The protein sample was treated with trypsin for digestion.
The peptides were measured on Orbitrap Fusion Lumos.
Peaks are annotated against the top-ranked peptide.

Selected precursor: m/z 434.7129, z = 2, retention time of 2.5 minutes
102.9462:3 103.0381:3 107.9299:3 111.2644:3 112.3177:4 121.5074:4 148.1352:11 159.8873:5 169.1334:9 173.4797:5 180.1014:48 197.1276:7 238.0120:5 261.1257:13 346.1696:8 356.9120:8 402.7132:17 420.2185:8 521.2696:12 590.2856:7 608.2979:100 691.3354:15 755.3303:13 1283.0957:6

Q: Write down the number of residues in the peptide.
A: Its length is 8 residues.

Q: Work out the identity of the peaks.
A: y4 = 420.2185, y5 +T = 521.2696, y6 +S = 608.2979, y7 +M(+15.99) = 755.3303, b2 +LM(+15.99) = 261.1257, y3-NH3 = 346.1696, y6-H2O = 590.2856, y7-CH4SO = 691.3354, b2-CH4SO = 197.1276, parent-CH4SO^2+ = 402.7132

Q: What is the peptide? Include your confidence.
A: LM(+15.99)STGTSR (0.99)

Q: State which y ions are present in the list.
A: y4, y5, y6 and y7.

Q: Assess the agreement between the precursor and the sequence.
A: The calculated value is m/z 434.7133, and the resulting error is -0.9 ppm.

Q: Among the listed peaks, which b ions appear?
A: b2.

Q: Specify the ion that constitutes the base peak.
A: m/z 608.2979 is identified as y6, representing the last 6 residues (STGTSR), charge 1+.